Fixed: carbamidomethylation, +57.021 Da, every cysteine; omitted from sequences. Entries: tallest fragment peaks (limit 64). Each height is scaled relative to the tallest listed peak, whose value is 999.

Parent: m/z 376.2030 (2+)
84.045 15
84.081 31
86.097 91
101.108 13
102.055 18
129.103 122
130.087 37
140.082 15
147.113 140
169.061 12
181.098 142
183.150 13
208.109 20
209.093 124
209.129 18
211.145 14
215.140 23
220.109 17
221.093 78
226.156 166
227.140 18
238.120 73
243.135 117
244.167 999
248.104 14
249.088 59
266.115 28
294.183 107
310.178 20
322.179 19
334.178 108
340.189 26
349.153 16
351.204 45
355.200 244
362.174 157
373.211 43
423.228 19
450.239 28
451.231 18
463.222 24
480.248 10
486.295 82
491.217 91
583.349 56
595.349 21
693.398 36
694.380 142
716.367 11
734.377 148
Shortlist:
  GQ(-nh3)PLEPK (tentative, 60%)
Ion assignments: 84.05 imm. E-H2O | 84.08 imm. K-NH3 | 86.10 imm. L/I | 101.11 imm. K | 102.06 imm. E | 129.10 y1-H2O | 130.09 y1-NH3 | 147.11 y1 | 169.06 b2 | 181.10 int Q(-nh3)P-CO | 183.15 int PL-CO | 209.09 int Q(-nh3)P | 211.15 int PL | 215.14 int LE-CO | 226.16 y2-H2O | 227.14 y2-NH3 | 238.12 a3 | 243.14 int LE | 244.17 y2 | 248.10 b3-H2O | 249.09 b3-NH3 | 266.12 b3 | 322.18 int Q(-nh3)PL | 340.19 int PLE | 355.20 y3-H2O | 362.17 b4-NH3 | 373.21 y3 | 486.30 y4 | 491.22 b5-NH3 | 583.35 y5 | 694.38 y6

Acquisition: The study's record names Homo sapiens and Mus musculus. Experimental condition: material: spermatogonia cell line lysate; treatment: anti-WSB2 pull-down. Proteins were digested with trypsin. Measurements were performed with Orbitrap Fusion Lumos as the instrument. Peaks come from MaxQuant's processed lists, in which most multiply charged fragments are given as 1+.